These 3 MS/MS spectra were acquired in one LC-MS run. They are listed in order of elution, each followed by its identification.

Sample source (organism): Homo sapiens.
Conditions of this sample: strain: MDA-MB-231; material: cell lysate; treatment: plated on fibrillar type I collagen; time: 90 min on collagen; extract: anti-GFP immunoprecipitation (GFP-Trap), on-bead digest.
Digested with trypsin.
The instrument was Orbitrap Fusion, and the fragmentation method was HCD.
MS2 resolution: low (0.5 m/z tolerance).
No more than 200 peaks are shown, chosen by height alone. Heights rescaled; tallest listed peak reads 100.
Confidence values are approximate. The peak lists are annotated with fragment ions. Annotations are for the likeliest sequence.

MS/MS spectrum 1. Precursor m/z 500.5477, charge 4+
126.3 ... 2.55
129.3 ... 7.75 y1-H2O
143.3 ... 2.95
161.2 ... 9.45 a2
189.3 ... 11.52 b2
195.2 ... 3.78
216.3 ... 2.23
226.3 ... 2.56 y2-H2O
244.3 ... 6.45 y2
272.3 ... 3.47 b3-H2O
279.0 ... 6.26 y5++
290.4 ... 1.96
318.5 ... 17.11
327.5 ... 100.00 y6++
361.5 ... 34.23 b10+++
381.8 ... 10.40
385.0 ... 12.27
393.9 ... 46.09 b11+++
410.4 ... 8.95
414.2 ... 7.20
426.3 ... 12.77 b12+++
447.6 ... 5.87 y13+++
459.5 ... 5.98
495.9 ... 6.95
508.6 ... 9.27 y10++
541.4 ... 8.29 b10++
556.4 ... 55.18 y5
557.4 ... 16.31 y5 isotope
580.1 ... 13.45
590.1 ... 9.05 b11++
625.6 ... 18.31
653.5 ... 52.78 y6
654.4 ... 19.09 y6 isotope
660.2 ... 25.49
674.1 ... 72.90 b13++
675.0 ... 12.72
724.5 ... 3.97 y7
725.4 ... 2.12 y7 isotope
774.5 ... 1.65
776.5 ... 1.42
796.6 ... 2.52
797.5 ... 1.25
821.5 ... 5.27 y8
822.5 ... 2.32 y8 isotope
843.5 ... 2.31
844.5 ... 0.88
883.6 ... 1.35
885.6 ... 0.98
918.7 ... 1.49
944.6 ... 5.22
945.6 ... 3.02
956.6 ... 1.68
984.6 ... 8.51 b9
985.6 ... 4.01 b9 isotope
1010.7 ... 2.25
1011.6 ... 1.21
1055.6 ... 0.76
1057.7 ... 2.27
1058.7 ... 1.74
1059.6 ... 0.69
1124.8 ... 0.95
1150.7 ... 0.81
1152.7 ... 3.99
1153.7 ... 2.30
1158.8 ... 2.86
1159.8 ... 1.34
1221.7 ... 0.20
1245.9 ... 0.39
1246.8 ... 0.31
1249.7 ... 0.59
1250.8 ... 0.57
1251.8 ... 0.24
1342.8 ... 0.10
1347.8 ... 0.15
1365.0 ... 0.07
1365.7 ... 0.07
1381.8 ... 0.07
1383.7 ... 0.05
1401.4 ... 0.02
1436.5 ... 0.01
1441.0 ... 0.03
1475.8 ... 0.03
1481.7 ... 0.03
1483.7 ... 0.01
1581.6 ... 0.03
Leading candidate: TSTLTRPKVPPPAPPSKPK (99%)

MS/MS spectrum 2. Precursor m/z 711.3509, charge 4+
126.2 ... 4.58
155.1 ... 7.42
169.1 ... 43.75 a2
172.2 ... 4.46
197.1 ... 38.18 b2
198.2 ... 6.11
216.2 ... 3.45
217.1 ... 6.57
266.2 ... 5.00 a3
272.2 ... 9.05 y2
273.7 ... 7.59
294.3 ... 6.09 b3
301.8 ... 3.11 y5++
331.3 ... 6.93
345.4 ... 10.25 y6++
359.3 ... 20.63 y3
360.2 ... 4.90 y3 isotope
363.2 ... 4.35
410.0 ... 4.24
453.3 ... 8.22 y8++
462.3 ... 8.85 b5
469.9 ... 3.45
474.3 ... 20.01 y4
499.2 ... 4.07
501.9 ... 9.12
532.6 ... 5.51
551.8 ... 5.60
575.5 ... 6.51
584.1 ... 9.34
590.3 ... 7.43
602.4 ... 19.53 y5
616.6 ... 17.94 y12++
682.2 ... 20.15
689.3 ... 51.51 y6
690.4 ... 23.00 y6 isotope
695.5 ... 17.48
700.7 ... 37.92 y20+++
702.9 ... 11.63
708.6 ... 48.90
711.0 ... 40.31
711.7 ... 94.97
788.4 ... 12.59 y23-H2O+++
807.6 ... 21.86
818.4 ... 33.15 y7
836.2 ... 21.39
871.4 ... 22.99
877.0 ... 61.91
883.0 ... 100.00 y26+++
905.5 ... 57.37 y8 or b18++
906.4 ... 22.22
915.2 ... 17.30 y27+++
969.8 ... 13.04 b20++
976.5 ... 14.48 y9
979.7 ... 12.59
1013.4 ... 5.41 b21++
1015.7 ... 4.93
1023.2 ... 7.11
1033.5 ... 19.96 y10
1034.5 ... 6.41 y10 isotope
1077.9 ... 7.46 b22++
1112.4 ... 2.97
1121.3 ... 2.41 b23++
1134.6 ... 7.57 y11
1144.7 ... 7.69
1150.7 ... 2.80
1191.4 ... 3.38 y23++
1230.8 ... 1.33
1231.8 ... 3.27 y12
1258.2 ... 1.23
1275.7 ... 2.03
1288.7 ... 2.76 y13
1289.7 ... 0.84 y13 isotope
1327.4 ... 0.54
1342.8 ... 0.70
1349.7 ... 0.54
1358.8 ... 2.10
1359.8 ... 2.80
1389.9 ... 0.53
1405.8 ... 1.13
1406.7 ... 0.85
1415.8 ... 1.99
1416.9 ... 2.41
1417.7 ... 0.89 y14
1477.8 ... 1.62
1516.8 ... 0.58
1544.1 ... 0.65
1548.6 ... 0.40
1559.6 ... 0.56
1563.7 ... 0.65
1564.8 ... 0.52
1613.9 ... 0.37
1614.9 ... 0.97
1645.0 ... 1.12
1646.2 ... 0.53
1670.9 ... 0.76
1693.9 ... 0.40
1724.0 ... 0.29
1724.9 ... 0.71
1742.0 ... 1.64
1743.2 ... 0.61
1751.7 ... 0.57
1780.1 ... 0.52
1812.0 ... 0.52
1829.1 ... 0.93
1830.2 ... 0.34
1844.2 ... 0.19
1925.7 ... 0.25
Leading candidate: VPPPAPPSKPKEAEEGPTGASESQDSPR (99%)

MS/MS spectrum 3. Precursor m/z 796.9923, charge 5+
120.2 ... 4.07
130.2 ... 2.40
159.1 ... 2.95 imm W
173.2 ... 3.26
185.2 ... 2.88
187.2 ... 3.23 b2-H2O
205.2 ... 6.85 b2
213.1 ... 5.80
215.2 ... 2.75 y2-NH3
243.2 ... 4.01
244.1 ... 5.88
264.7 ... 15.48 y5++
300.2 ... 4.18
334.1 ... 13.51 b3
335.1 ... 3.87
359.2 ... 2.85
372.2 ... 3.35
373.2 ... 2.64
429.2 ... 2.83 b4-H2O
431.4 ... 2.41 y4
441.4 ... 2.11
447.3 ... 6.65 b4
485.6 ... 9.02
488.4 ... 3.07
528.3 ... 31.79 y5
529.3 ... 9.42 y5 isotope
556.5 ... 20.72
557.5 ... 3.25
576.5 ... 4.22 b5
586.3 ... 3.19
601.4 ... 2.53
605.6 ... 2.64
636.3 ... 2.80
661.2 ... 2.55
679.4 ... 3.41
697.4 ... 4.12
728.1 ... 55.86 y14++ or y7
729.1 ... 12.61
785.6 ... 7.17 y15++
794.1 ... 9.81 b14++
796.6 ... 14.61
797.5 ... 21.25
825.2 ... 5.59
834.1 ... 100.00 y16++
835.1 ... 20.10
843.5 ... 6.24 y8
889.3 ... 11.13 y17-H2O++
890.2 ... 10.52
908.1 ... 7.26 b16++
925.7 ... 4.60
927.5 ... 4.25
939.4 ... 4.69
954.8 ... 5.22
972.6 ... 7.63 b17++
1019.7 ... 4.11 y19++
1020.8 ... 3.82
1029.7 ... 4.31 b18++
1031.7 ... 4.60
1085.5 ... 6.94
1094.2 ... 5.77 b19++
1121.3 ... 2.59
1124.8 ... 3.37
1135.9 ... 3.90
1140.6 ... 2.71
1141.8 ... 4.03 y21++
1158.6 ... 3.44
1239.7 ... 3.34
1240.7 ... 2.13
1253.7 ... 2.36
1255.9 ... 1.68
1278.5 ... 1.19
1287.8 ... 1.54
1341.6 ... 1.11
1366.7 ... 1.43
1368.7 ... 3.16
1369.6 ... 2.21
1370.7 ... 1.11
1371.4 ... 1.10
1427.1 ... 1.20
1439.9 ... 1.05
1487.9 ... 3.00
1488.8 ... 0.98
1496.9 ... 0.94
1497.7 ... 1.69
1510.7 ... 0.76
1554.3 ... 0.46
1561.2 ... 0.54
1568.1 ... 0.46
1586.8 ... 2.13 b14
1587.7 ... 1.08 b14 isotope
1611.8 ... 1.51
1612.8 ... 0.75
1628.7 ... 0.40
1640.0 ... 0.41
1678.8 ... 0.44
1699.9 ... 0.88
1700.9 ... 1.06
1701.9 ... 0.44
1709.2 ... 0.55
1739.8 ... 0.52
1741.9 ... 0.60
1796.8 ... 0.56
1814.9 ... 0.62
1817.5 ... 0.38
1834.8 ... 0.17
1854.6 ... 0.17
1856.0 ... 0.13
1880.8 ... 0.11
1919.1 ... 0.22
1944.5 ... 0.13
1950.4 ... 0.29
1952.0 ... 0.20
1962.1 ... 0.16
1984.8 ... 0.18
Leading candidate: FGELEGWAPSHYLVLDENEQPDPSGKELDTVPAKGR (99%)